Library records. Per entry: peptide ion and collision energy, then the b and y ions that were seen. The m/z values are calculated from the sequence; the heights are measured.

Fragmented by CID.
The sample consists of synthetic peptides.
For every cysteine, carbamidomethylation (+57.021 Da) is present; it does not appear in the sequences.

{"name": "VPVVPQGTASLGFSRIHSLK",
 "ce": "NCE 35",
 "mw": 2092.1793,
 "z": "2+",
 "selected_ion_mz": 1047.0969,
 "peaks": [[849.968, 1000, "y16++"], [1698.929, 780, "y16"], [899.502, 310, "y17++"], [974.044, 290, "b19++"], [997.563, 250, "y19++"], [840.505, 220, "y7"], [917.502, 160, "b18++"], [1473.817, 130, "y14"], [1244.711, 120, "y11"], [873.986, 110, "b17++"], [1315.748, 90, "y12"], [949.036, 80, "y18++"], [1609.906, 80, "b16"], [987.573, 70, "y8"], [395.265, 60, "b4"], [620.377, 60, "b6"], [1746.965, 60, "b17"], [1157.679, 50, "y10"], [1416.796, 50, "y13"], [1496.822, 50, "b15"], [737.412, 40, "y14++"], [753.473, 30, "y6"], [778.446, 30, "b8"], [805.457, 30, "b16++"], [936.515, 30, "b10"], [1601.876, 30, "y15"], [1797.997, 30, "y17"], [347.229, 20, "y3"], [579.343, 20, "y10++"], [597.372, 20, "y5"], [677.398, 20, "b7"], [801.442, 20, "y15++"], [1106.620, 20, "b12"], [1253.689, 20, "b13"], [1340.721, 20, "b14"], [1833.997, 20, "b18"], [1897.065, 20, "y18"], [296.197, 10, "b3"], [484.288, 10, "y4"], [622.859, 10, "y11++"], [1947.081, 10, "b19"]]}

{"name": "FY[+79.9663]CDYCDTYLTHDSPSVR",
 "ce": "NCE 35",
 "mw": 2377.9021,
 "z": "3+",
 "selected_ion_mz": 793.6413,
 "peaks": [[994.909, 1000, "y16++"], [775.849, 600, "y13++"], [914.894, 400, "y15++"], [857.380, 350, "y14++"], [391.105, 300, "b2"], [545.304, 240, "y5"], [1116.424, 210, "y17++"], [898.438, 180, "y8"], [660.331, 160, "y6"], [666.163, 140, "b4"], [638.320, 130, "y11++"], [695.833, 100, "y12++"], [506.265, 90, "y9++"], [551.136, 90, "b3"], [829.226, 90, "b5"], [1011.522, 90, "y9"], [458.272, 80, "y4"], [399.199, 70, "y7++"], [917.810, 70, "b13++"], [1104.284, 70, "b7"], [449.723, 60, "y8++"], [587.796, 50, "y10++"], [961.326, 50, "b14++"], [989.257, 50, "b6"], [860.296, 40, "b12++"], [797.390, 30, "y7"], [1102.902, 30, "b17++"], [1174.585, 30, "y10"], [1205.332, 30, "b8"], [1009.852, 20, "b15++"], [1275.633, 20, "y11"], [1368.395, 20, "b9"], [330.669, 10, "y6++"], [361.219, 10, "y3"], [1053.368, 10, "b16++"]]}

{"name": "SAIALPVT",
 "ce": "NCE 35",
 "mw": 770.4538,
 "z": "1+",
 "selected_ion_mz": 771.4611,
 "peaks": [[456.282, 1000, "b5"], [316.187, 450, "y3"], [652.403, 370, "b7"], [343.198, 250, "b4"], [272.160, 80, "b3"], [429.271, 80, "y4"], [553.334, 70, "b6"], [500.308, 50, "y5"], [613.392, 30, "y6"]]}